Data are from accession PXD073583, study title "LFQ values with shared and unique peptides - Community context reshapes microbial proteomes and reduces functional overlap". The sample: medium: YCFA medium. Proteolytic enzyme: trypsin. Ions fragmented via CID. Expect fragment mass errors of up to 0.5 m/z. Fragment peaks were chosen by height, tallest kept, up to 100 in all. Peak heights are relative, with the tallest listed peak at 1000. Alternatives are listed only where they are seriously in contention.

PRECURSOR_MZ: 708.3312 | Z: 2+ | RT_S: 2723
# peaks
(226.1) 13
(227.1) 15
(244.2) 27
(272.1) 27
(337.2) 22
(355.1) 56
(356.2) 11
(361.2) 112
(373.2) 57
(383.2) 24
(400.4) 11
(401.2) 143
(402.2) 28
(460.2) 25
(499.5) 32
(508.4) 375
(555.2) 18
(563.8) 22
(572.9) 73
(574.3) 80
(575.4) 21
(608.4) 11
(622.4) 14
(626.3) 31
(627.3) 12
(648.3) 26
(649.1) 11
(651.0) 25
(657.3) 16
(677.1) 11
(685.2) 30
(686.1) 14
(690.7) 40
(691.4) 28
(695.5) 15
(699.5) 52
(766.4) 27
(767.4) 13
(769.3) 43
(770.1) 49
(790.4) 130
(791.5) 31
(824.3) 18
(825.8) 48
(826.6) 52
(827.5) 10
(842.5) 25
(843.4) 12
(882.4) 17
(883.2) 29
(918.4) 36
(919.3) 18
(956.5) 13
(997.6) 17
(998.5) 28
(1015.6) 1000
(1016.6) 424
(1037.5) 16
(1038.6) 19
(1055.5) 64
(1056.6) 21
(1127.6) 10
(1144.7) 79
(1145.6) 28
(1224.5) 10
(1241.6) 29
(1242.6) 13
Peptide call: N(deam)GVEPQSENVWR
Probability: 0.98
Not ruled out: none
Modified residues: deamidation on N1
Monoisotopic mass: 1414.6477 Da
Mass error: +0.1 ppm
Bonds covered: 9 of 11
Protein match: Elongation factor G (fusA, A0A1M5ZRX4)
Position in protein: 123-134
Taxon: Butyrivibrio fibrisolvens
Stretches of unproven order: G2-V3, S7-E8
Assigned peaks: y8 (1015.6) | y8 M+1 (1016.6) | y8++ (508.4) | b4 (401.2) | y6 (790.4) | y2 (361.2) | y4 (574.3) | y9 (1144.7) | y9++ (572.9) | b10 (1055.5) | a4 (373.2) | parent-H2O++ (699.5) | y7 (918.4) | b6 (626.3) | y6 M+1 (791.5) | b11 (1241.6) | y8-NH3 (998.5) | y9 M+1 (1145.6) | b4 M+1 (402.2) | b3 (272.1) | a3 (244.2) | y3 (460.2) | y11++ (651.0) | b8 (842.5) | b4-H2O (383.2) | y9-H2O++ (563.8) | y4 M+1 (575.4) | b10 M+1 (1056.6) | y7 M+1 (919.3) | b11 M+1 (1242.6) | b6 M+1 (627.3) | b8 M+1 (843.4)